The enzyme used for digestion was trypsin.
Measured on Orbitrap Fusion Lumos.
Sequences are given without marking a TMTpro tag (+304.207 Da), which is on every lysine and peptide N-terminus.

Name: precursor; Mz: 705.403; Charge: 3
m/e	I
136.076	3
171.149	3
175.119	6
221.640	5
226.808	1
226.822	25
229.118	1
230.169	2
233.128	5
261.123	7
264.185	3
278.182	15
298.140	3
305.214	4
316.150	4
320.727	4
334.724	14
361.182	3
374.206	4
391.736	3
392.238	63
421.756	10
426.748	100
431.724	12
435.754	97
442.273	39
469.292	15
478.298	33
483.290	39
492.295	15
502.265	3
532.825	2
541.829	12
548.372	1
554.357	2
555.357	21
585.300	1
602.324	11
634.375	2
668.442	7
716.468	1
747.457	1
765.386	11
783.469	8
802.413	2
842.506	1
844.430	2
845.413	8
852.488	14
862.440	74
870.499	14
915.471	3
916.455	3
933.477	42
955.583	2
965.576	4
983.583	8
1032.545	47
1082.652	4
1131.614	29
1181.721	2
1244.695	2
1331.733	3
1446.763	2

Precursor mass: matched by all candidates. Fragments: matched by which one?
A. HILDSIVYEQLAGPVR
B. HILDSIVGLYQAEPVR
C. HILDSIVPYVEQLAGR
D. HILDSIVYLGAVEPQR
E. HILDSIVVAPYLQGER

Best fit: E

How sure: 99%
Assigned peaks: 136.076 immonium Y; 175.119 y1; 221.640 b1++; 229.118 internal-LD; 233.128 internal-PY-CO; 261.123 internal-PY; 278.182 b2++; 298.140 internal-LDS-H2O; 305.214 tag ion; 316.150 internal-LDS; 334.724 b3++; 361.182 y3; 374.206 internal-PYL; 392.238 b4++; 426.748 b5-H2O++; 431.724 y7++; 435.754 b5++; 442.273 b1; 483.290 b6-H2O++; 492.295 b6++; 502.265 internal-PYLQ; 532.825 b7-H2O++; 541.829 b7++; 555.357 b2; 585.300 y5-NH3; 602.324 y5; 668.442 b3; 765.386 y6; 783.469 b4; 842.506 a5; 844.430 y7-H2O; 845.413 y7-NH3; 852.488 b5-H2O; 862.440 y7; 870.499 b5; 915.471 y8-H2O; 916.455 y8-NH3; 933.477 y8; 955.583 a6; 965.576 b6-H2O; 983.583 b6; 1032.545 y9; 1082.652 b7; 1131.614 y10; 1181.721 b8; 1244.695 y11; 1331.733 y12; 1446.763 y13